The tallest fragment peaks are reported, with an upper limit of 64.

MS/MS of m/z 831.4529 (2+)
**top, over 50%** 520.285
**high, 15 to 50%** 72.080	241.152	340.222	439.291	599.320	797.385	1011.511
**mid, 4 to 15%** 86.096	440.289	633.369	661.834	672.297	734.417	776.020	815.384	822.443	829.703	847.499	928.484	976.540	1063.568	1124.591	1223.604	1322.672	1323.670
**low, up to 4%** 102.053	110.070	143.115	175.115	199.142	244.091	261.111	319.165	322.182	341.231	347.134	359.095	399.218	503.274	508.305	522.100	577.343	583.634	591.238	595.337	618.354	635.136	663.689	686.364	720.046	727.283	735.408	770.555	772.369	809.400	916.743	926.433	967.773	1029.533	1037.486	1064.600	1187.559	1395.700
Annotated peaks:
322.18 y2
520.29 y4
633.37 y5
734.42 y6
847.50 y7
976.54 y8
1063.57 y9
1223.60 y10
1322.67 y11
661.83 y11++
241.15 b2
340.22 b3
439.29 b4
599.32 b5
815.38 b7
928.48 b8
1029.53 b9
797.39 b7-H2O
1011.51 b9-H2O
1124.59 b10-H2O
822.44 prec-H2O++
199.14 int VV
347.13 int VC[Carbamidomethyl]S
72.08 V immonium
86.10 L/I immonium
1323.67 y11 isotope
Match: [Formyl]-VLVVC[Carbamidomethyl]SELTIPTFR, very likely
Precursor error: +3.3 ppm
Matched intensity: 77%
Bond coverage: 10 of 13
Precursor neutral mass: 1660.891 Da
Order not fixed by the main ion series: V1-L2, P11-T12, F13-R14

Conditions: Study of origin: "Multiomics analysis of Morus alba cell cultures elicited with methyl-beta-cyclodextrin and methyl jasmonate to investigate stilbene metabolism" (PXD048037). The sample analysed here came from Morus alba. Recorded for this sample: material: suspension culture cells; extract: total protein, phenol extraction, tryptic digest; time: 72 h. Protein cleavage by trypsin. Spectra from 6550 iFunnel Q-TOF LC/MS, fragmentation method CID.